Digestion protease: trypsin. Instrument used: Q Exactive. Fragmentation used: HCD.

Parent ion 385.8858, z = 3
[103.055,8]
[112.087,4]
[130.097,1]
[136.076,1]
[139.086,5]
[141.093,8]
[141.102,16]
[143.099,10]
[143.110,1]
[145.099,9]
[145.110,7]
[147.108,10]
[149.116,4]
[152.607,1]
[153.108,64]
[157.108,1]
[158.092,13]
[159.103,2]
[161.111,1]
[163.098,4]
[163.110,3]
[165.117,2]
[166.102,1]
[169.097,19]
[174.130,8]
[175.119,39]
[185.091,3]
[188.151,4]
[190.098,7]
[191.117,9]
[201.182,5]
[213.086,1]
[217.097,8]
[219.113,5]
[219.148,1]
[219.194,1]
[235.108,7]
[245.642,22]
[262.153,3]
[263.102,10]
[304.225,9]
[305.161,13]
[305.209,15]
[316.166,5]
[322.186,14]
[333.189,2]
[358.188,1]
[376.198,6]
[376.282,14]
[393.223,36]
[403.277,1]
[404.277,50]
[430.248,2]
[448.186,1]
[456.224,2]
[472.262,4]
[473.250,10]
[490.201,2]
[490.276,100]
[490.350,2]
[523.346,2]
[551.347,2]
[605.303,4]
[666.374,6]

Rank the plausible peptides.
#1 (itraq8)-VFDPAFR, 0.99

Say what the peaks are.
- 112.087: Imm-R-NH3
- 141.102: internal PA-CO
- 157.108: y1-H2O
- 158.092: y1-NH3
- 169.097: internal PA
- 175.119: y1
- 185.091: internal DP-CO
- 191.117: internal AF-CO
- 213.086: internal DP
- 219.113: internal AF
- 235.108: internal FD-CO
- 245.642: y4 2+
- 263.102: internal FD
- 305.161: y2-NH3
- 316.166: internal PAF
- 322.186: y2
- 376.198: y3-NH3
- 376.282: a1
- 393.223: y3
- 404.277: b1
- 472.262: y4-H2O
- 473.250: y4-NH3
- 490.276: y4
- 551.347: b2
- 605.303: y5
- 666.374: b3